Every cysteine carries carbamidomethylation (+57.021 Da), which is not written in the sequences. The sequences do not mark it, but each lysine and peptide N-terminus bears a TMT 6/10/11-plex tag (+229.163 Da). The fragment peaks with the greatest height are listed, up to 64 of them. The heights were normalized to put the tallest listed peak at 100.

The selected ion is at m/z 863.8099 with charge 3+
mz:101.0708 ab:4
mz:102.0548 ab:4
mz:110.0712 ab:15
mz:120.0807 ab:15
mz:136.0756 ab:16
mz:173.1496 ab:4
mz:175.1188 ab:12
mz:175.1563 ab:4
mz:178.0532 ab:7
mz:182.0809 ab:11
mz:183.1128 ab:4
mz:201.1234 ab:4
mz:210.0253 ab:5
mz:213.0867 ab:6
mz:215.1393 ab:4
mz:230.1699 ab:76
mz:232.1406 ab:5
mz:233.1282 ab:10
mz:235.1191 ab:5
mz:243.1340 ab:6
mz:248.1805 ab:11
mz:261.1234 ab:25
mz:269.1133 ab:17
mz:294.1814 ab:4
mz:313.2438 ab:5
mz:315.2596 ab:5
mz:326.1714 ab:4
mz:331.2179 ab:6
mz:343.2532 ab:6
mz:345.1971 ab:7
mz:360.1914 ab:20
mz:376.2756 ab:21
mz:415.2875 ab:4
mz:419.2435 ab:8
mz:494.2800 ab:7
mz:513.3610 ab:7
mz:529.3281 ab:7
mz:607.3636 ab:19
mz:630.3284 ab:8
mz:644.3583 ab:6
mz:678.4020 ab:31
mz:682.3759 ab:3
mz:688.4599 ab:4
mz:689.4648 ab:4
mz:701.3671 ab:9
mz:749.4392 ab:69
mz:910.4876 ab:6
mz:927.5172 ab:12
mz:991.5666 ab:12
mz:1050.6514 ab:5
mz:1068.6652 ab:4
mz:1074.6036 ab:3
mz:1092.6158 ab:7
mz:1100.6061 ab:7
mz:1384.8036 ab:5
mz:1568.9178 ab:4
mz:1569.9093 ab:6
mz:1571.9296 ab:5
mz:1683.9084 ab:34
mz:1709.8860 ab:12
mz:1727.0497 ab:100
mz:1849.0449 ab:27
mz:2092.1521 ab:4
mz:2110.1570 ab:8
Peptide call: TYLAALETLDNGKPYVISY
Est. probability: 0.99
Other candidates: nothing close
Modifications: only the fixed ones; Calculated mass: 2588.4144 Da; Error: -2.5 ppm; Share of listed intensity explained: 44%; Cleavages seen: 10 of 18; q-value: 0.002; Species: Homo sapiens; Precursor neutral mass: 2588.408 Da; Termini: one end was not made by the enzyme; Residues the ladder does not order: L6-E7, L9-K13, P14-I17
Ions assigned: 102.0548 -> Imm-E; 136.0756 -> Imm-Y; 182.0809 -> y1; 230.1699 -> intact tag; 269.1133 -> y2; 331.2179 -> b1; 360.1914 -> int PYV; 494.2800 -> b2; 529.3281 -> int NGK; 607.3636 -> b3; 644.3583 -> int DNGK; 678.4020 -> b4; 749.4392 -> b5; 991.5666 -> b7; 1074.6036 -> b8-H2O; 1092.6158 -> b8; 1709.8860 -> y13-H2O; 1849.0449 -> b13; 2092.1521 -> b15-NH3

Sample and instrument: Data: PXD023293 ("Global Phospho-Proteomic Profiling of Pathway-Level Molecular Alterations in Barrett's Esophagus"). Sample source (organism): Homo sapiens. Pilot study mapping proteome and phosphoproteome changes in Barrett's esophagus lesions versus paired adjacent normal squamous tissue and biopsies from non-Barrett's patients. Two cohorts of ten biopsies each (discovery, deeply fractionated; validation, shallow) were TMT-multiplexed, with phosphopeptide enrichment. Experimental condition: material: esophageal biopsy; multiplexed: Barrett's esophagus, paired adjacent normal and non-Barrett's control biopsies. The protease used was trypsin. Recorded on Q Exactive HF-X. These are deconvoluted peaks, so an ion of higher charge, the precursor included, can appear at its 1+ m/z.